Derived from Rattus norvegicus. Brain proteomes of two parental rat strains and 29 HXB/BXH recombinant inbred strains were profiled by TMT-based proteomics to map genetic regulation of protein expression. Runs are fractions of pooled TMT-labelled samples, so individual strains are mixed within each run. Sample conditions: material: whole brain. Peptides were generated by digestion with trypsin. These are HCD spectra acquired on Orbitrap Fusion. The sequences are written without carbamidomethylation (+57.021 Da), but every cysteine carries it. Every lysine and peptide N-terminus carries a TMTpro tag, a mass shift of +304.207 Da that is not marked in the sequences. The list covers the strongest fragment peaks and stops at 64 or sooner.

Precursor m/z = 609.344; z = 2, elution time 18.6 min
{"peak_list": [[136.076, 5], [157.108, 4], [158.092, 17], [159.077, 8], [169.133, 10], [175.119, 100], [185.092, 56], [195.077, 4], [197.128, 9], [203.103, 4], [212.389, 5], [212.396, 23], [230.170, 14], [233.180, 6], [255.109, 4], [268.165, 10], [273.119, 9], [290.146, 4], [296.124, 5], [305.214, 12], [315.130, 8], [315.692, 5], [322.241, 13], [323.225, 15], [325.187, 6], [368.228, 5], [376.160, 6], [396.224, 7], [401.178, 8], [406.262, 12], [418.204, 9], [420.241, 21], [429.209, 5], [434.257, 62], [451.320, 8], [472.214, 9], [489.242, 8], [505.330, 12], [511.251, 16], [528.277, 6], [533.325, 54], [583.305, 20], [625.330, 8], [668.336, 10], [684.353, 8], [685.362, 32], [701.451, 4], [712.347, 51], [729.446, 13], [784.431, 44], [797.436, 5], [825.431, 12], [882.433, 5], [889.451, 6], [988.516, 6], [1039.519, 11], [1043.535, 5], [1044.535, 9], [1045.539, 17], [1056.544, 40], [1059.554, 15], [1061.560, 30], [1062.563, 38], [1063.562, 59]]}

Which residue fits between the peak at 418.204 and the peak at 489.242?
gap=71.038; residue=alanine (A); residue mass=71.037

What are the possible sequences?
EVPVAGADR
Certainty: confident, 99%

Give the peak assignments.
y1 at 175.12 | y2 at 290.15 | y4 at 418.20 | y5 at 489.24 | y7 at 685.36 | y8 at 784.43 | b1 at 434.26 | b2 at 533.33 | b4 at 729.45 | y1-H2O at 157.11 | y1-NH3 at 158.09 | y2-NH3 at 273.12 | y4-NH3 at 401.18 | y5-NH3 at 472.21 | y7-NH3 at 668.34 | a1 at 406.26 | a2 at 505.33 | a4 at 701.45 | internal PVA at 268.17 | internal AGAD at 315.13 | internal PVAG at 325.19 | internal PVAGA at 396.22 | internal PVAGAD at 511.25 | cleaved tag at 305.21